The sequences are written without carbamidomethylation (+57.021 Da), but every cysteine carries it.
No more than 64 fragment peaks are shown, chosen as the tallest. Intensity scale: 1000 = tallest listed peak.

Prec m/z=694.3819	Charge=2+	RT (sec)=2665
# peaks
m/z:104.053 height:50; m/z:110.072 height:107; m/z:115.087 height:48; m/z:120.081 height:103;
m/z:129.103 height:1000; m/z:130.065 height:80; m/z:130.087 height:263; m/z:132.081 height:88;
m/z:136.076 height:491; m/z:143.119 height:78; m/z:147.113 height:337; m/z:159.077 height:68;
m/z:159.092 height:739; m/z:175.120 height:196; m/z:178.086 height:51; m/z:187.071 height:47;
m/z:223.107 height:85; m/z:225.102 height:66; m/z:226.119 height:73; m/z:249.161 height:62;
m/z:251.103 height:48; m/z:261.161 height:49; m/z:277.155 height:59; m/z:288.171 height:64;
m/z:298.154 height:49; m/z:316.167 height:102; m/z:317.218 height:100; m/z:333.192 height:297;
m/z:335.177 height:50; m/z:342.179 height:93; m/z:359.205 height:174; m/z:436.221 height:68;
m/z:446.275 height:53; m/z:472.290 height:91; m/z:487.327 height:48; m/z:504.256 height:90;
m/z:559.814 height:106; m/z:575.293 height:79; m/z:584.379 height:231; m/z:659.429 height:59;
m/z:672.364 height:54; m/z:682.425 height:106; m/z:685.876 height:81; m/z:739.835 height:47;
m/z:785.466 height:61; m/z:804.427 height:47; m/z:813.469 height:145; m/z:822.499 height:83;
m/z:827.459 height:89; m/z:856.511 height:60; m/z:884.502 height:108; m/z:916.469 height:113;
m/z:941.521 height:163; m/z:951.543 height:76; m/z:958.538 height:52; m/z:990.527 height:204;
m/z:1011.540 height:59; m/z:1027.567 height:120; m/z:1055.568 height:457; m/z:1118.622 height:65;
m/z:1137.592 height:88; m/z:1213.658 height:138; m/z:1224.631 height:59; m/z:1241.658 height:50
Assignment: TTRIPLMAGNWK (firm, 99%)
Mods: none
Molecular formula: C62H102N18O16S
Monoisotopic mass: 1386.7442 Da
Error: +3.6 ppm
Intensity explained: 58%
Backbone bonds with an ion: 8 of 11
Precursor neutral mass: 1386.749 Da
Residues whose order the peaks leave open: T1-R3, P5-L6
Peaks accounted for: 147.113 y1, 333.192 y2, 504.256 y4, 575.293 y5, 916.469 y8, 359.205 b3, 472.290 b4, 682.425 b6, 813.469 b7, 884.502 b8, 941.521 b9, 1055.568 b10, 1241.658 b11, 129.103 y1-18, 130.087 y1-17, 316.167 y2-17, 342.179 b3-17, 1224.631 b11-17, 785.466 a7, 856.511 a8, 1027.567 a10, 1213.658 a11, 104.053 imm M, 159.092 imm W

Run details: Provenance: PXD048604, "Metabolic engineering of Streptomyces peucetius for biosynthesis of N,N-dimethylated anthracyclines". Sample source (organism): Streptomyces peucetius subsp. caesius. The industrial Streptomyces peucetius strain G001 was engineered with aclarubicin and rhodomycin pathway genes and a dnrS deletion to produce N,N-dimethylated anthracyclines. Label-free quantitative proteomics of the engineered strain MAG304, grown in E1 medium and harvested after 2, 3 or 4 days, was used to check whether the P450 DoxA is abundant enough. Enzyme used for proteolysis: trypsin. MS instrument: Q Exactive HF | fragmentation: HCD.